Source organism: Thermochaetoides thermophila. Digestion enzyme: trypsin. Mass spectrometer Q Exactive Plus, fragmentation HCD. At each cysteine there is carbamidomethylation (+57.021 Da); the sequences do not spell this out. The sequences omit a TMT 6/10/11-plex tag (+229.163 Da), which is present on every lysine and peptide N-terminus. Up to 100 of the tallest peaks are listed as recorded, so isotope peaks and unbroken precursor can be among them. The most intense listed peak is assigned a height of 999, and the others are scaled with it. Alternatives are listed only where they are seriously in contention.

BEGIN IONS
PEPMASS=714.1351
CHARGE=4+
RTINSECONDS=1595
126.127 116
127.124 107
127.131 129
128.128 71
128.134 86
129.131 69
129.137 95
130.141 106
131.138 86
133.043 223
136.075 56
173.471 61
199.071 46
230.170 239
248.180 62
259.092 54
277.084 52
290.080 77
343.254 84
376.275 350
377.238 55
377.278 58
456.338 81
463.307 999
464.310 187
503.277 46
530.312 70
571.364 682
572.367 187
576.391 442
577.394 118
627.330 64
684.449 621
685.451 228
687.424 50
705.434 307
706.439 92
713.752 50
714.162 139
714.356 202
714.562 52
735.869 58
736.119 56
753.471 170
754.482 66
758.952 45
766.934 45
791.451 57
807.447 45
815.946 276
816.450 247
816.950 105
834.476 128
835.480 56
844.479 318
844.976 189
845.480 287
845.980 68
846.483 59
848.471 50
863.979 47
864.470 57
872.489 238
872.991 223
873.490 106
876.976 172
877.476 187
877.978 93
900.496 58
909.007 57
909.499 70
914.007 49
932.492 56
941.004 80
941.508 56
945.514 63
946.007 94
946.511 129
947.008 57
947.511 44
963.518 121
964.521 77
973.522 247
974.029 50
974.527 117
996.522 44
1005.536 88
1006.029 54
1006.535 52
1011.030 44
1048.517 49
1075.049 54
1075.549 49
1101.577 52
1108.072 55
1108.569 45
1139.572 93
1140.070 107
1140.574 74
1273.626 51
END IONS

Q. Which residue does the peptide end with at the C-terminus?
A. K, lysine.

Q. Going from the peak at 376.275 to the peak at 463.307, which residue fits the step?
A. Delta = 87.032; match: serine (S) (residue mass 87.032).

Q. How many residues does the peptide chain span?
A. 18 residues.

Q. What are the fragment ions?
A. 376.275 -> y1 | 463.307 -> y2 | 576.391 -> y3 | 705.434 -> y4 | 834.476 -> y5 | 963.518 -> y6 | 848.471 -> y10²⁺ | 876.976 -> y11²⁺ | 941.004 -> y12²⁺ | 343.254 -> b1 | 456.338 -> b2 | 571.364 -> b3 | 684.449 -> b4 | 844.479 -> b5 | 973.522 -> b6 | 1101.577 -> b7 | 1273.626 -> b9 | 815.946 -> b10²⁺ | 872.489 -> b11²⁺ | 946.007 -> b12²⁺ | 1075.049 -> b14²⁺ | 1139.572 -> b15²⁺ | 687.424 -> y4-H2O | 945.514 -> y6-H2O | 844.976 -> y11-CH4SO²⁺ | 909.007 -> y12-CH4SO²⁺ | 932.492 -> y12-NH3²⁺ | 996.522 -> y13-H2O²⁺ | 863.979 -> b11-NH3²⁺ | 259.092 -> int. EE | 277.084 -> int. M(+15.99)E | 290.080 -> int. CE | 530.312 -> int. GDK | 133.043 -> imm C(cam) | 230.170 -> intact tag | 126.127 -> reporter | 127.124 -> reporter | 127.131 -> reporter | 128.128 -> reporter | 128.134 -> reporter | 129.131 -> reporter | 129.137 -> reporter | 130.141 -> reporter | 131.138 -> reporter | 377.278 -> y1 isotope | 464.310 -> y2 isotope | 572.367 -> b3 isotope | 577.394 -> y3 isotope | 685.451 -> b4 isotope | 706.439 -> y4 isotope | 816.450 -> b10²⁺ isotope | 816.950 -> b10²⁺ 2nd isotope | 835.480 -> y5 isotope | 845.480 -> y11-CH4SO²⁺ isotope | 845.980 -> y11-CH4SO²⁺ 2nd isotope | 846.483 -> y11-CH4SO²⁺ 3rd isotope | 872.991 -> b11²⁺ isotope | 873.490 -> b11²⁺ 2nd isotope | 877.476 -> y11²⁺ isotope | 877.978 -> y11²⁺ 2nd isotope | 941.508 -> y12²⁺ isotope | 946.511 -> b12²⁺ isotope | 947.008 -> b12²⁺ 2nd isotope | 947.511 -> b12²⁺ 3rd isotope | 964.521 -> y6 isotope | 974.527 -> b6 isotope | 1075.549 -> b14²⁺ isotope | 1140.070 -> b15²⁺ isotope | 1140.574 -> b15²⁺ 2nd isotope

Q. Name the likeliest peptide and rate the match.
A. {"IIDICEQGDKLM(+15.99)EEELSK": "99%"}

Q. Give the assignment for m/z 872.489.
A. That peak, m/z 872.489, is b11²⁺: the first 11 residues (IIDICEQGDKL), charge 2+.